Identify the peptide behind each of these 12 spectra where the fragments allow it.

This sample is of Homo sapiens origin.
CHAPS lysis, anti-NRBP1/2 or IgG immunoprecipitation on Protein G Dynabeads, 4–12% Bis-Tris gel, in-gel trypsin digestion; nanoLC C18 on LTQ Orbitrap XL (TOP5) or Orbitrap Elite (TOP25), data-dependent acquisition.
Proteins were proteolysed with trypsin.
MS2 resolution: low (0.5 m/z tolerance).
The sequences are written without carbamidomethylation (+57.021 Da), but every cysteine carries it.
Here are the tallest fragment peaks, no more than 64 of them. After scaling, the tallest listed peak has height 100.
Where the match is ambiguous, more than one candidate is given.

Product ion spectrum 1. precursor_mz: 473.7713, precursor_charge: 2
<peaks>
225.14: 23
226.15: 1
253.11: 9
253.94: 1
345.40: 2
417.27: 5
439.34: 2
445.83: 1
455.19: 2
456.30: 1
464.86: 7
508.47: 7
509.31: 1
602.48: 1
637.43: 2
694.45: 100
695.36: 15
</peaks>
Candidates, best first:
- (+26.02)-LIGEYGLR, more likely than not, 70%
Fragment annotation: y6 (694.45), a2 (225.14), y6 iso1 (695.36), b2 (253.11), precursor-H2O^2 (464.86), y4 (508.47), y3 (345.40), b4 (439.34), y4 iso1 (509.31), b5 (602.48)

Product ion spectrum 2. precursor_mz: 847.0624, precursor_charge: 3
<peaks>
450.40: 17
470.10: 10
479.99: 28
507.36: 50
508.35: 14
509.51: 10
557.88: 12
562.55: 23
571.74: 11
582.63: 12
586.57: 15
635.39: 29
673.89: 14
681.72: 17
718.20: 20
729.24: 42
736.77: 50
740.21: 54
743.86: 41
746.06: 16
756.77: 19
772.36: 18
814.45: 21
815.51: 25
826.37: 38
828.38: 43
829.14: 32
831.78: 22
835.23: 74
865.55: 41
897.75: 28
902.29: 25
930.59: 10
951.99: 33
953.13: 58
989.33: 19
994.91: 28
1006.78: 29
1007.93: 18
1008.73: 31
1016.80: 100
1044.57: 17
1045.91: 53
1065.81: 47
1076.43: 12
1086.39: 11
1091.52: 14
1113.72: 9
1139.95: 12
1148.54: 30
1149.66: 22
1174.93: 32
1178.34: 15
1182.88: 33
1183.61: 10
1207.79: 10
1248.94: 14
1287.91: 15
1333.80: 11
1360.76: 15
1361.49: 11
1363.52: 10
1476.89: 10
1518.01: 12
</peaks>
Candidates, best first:
- LQEDKEQM(+31.99)AQQLAEETQGFQR, highly likely, 85%
Formula: C104H167N31O41S | Calculated monoisotopic mass: 2538.1656 Da | Share of listed intensity explained: 44% | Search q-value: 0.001 | Order taken from the database: L1-E6, M8-A9, F19-R21
Fragment annotation: b8-H2O or b17^2 (1016.80), y14^2 (835.23), b16^2 (953.13), b18^2 (1045.91), y6 (736.77), y4 (507.36), y9 (1065.81), b12-H2O^2 (729.24), b6 (743.86), y7 (865.55), y5 (635.39), y8 (994.91), y12^2 (718.20), y3 (450.40), b11^2 (681.72), a5 (586.57), y4 iso1 (508.35), y18-H2O^2 (1076.43)

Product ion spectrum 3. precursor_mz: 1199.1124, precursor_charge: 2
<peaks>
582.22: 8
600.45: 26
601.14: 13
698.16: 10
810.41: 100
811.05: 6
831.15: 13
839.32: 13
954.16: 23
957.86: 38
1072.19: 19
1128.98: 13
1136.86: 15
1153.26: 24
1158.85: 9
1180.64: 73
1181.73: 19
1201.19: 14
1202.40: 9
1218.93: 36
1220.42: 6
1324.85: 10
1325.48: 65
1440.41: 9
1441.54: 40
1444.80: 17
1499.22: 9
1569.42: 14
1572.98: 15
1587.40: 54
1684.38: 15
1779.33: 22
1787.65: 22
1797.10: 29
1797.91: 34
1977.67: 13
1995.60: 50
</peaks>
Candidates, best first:
- (+26.02)-LLDIESQEELEDFPLPTVQR, highly likely, 85%
Calculated monoisotopic mass: 2396.2111 Da | Share of listed intensity explained: 46% | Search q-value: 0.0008 | Order taken from the database: L1-E5, S6-E8, E9-L10, L15-T17, V18-R20
Fragment annotation: y7 (810.41), b11 (1325.48), b13 (1587.40), b17 (1995.60), b8 (954.16), y15 (1787.65), y9 (1072.19), b14 (1684.38), y10 (1201.19), b13-H2O (1569.42), y10^2 (601.14), b17-H2O (1977.67), b12 (1440.41), a5 or y5-H2O (582.22)

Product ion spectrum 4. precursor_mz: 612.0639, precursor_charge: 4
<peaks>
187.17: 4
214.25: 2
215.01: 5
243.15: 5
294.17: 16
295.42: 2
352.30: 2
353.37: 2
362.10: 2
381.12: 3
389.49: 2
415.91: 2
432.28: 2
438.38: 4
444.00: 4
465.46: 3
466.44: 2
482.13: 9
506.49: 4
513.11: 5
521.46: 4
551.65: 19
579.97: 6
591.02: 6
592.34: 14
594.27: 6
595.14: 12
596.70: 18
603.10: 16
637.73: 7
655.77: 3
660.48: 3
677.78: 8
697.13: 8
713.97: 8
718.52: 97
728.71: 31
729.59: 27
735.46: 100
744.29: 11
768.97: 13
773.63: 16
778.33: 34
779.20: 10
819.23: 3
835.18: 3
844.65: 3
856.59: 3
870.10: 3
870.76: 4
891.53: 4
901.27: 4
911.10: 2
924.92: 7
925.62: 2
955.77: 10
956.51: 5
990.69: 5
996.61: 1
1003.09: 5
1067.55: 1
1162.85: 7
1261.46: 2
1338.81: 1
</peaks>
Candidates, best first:
- LEAQHQALVTLW(+31.99)HQLHVDM(+15.99)K, more likely than not, 80%
Fragment annotation: y18^3 (735.46), b18^3 (718.52), y11^2 (728.71), y2 (294.17), b11^2 (603.10), y12-H2O^2 (768.97), b15-H2O^3 (595.14), y10^2 (677.78), b9 (990.69), b2 (243.15), b15^2 (901.27), b8 (891.53), y14^2 (870.10), b14^2 (844.65)

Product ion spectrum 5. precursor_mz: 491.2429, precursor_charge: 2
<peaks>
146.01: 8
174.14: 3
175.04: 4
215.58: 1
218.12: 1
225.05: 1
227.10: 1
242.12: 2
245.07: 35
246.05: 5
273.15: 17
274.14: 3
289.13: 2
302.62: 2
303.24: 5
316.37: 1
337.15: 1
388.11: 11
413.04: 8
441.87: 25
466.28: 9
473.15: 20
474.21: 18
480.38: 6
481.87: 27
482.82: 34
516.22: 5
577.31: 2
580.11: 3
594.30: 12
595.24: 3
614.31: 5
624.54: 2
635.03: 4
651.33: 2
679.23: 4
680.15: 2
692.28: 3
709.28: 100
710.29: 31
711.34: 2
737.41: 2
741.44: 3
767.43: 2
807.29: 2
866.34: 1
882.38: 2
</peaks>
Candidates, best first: unidentified

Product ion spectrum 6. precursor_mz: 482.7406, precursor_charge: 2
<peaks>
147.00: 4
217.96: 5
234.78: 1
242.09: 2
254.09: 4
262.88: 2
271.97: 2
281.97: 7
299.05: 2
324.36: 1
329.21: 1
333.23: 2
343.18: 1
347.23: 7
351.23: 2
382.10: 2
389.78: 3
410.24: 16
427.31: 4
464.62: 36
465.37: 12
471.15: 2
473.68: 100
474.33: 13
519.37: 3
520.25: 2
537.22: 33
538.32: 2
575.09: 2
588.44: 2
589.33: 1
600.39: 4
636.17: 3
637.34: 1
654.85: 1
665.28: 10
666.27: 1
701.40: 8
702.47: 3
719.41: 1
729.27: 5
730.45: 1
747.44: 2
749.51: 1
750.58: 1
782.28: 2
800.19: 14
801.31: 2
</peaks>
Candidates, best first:
- EGIQW(+3.99)EAK, highly likely, 90%
Formula: C42H65N11O15 | Calculated monoisotopic mass: 963.4662 Da | Share of listed intensity explained: 63% | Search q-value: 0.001 | Order taken from the database: E1-G2
Fragment annotation: precursor-H2O^2 (473.68), y4 (537.22), b4-H2O (410.24), b7-H2O (800.19), y5 (665.28), b3-H2O (281.97), y3 (347.23), y2 (217.96), b6-H2O (729.27), b5-H2O (600.39), y1 (147.00), y6^2 (389.78), y4 iso1 (538.32), y5^2 (333.23), y5 iso1 (666.27), b6-H2O iso1 (730.45)

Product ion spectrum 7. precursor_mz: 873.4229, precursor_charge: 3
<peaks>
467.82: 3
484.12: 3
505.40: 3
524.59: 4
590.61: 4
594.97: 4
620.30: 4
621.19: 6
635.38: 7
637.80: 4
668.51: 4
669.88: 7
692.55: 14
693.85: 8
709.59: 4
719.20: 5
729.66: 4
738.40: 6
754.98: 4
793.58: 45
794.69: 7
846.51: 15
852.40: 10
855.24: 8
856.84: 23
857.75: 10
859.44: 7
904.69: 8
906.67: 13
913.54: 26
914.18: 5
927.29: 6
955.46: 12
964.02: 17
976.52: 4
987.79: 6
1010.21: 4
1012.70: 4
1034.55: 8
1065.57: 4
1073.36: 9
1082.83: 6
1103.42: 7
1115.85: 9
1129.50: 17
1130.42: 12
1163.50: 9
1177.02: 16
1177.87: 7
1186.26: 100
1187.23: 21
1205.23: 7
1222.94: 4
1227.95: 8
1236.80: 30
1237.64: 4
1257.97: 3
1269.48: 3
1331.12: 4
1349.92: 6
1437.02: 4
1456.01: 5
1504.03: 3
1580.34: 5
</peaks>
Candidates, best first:
- VMYM(+31.99)GEEHLFSVEQITAM(+15.99)LLTK, about even, 50%
- VM(+31.99)YMGEEHLFSVEQITAM(+15.99)LLTK, less likely, 35%
Fragment annotation for the first candidate: b20^2 (1186.26), y7 (793.58), b21^2 (1236.80), b15^2 (913.54), b14^2 (856.84), b19^2 (1129.50), b16^2 (964.02), y6 (692.55), y8 (906.67), b18^2 (1073.36), b15-H2O^2 (904.69), y9 (1034.55), y7 iso1 (794.69), b10^2 (635.38), y12 (1349.92), b8^2 (505.40)

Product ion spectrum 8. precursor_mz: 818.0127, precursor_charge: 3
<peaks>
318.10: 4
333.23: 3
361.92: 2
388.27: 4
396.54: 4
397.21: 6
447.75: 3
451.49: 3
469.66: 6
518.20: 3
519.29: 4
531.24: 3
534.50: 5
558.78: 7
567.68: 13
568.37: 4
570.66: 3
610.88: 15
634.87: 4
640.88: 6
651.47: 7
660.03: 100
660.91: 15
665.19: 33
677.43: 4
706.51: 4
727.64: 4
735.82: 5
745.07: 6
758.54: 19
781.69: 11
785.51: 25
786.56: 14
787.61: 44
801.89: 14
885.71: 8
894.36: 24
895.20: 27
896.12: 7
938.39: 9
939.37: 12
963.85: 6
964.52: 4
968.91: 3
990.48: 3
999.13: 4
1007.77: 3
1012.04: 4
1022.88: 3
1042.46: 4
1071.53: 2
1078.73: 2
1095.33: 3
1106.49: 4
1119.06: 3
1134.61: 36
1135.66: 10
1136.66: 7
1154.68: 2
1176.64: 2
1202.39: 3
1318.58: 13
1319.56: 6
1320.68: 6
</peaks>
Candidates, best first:
- RM(+15.99)EDEGGFPVPQENGQPES(+79.97)PR, highly likely, 90%
Formula: C98H151N30O40PS | Calculated monoisotopic mass: 2451.0162 Da | Share of listed intensity explained: 49% | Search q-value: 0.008 | Order taken from the database: R1-E5, G6-F8, P9-V10, P11-E13, G15-Q16, P17-R21
Fragment annotation: y11^2 (660.03), b10 (1134.61), y5 (665.19), precursor-H3PO4^3 (785.51), b16^2 (894.36), y11-H3PO4^2 (610.88), b14^2 (801.89), y11 (1318.58), b10^2 (567.68), b10 iso1 (1135.66), b8 (938.39), b13^2 (745.07), y8 (964.52), b5 (677.43), b4-NH3 (531.24)

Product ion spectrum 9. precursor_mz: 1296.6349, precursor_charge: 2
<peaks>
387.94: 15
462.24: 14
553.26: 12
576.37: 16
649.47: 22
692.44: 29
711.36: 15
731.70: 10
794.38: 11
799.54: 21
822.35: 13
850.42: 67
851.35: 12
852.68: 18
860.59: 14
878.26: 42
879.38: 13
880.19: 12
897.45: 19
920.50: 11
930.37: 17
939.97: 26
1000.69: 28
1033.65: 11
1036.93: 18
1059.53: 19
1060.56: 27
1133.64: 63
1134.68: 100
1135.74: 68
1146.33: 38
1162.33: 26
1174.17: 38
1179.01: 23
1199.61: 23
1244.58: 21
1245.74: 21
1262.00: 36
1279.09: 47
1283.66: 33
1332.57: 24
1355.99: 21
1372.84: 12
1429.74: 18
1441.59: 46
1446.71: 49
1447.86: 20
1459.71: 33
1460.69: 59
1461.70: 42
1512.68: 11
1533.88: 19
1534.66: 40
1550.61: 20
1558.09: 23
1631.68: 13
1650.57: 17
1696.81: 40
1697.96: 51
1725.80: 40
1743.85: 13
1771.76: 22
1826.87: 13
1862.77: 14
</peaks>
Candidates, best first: no confident match

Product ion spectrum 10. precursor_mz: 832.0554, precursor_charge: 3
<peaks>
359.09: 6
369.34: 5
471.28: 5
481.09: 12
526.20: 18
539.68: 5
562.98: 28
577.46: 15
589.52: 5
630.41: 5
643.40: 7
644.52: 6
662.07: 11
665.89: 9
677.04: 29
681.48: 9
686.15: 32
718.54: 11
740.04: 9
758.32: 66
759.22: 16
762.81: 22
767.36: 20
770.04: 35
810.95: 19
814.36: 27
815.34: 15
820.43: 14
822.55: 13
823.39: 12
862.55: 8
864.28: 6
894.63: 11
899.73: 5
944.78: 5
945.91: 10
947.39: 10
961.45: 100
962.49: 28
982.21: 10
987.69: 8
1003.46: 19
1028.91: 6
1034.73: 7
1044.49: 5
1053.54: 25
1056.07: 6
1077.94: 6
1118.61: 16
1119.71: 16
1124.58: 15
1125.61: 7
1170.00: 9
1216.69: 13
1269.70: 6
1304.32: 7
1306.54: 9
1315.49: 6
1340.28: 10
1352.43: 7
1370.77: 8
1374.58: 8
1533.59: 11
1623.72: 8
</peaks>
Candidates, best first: not identified

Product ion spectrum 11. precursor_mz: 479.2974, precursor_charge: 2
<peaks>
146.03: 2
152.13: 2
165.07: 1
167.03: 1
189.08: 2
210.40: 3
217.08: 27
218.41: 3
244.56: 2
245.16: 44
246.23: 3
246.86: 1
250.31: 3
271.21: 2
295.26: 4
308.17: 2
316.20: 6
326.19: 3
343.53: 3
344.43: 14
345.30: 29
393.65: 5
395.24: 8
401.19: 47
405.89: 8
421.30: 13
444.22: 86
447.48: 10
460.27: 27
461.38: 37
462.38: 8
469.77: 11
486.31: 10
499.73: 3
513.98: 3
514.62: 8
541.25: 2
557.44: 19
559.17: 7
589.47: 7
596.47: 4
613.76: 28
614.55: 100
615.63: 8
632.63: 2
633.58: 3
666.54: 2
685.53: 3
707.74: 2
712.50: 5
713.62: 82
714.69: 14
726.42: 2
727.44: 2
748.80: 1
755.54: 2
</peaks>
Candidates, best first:
- (+26.02)-FAVGIVIGR, more likely than not, 80%
Fragment annotation: y6 (614.55), y4 (444.22), y7 (713.62), b4 (401.19), b2 (245.16), y3 (345.30), a2 (217.08), y5 (557.44), y7 iso1 (714.69), b3 (344.43), a5 (486.31), b5 (514.62), y6 iso1 (615.63), a3 (316.20), b3-H2O (326.19), a8 (755.54)

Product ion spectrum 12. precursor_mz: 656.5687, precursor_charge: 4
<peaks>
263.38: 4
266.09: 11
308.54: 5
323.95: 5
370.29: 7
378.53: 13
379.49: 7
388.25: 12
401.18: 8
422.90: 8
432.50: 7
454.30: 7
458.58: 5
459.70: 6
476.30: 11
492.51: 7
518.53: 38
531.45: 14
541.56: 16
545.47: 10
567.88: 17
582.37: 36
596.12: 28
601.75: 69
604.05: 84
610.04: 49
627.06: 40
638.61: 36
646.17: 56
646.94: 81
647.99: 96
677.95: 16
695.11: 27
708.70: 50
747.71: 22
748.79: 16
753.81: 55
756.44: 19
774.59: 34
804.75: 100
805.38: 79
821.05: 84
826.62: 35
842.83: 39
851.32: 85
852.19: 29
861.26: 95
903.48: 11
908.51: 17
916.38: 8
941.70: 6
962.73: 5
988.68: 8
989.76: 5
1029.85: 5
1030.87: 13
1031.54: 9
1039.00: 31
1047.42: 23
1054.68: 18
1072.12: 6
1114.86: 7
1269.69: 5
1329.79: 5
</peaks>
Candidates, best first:
- (+26.02)-QGPGPSRDYSHYYTTIQDLRDK, about even, 60%
Fragment annotation: y20^3 (804.75), y14^3 (601.75), y5 (646.17), y11^2 (708.70), y12^3 (518.53), b21^3 (826.62), b18^2 (1047.42), y4^2 (266.09), y9^2 (545.47), b16-H2O^2 (916.38), y3-NH3 (401.18), b9^2 (492.51)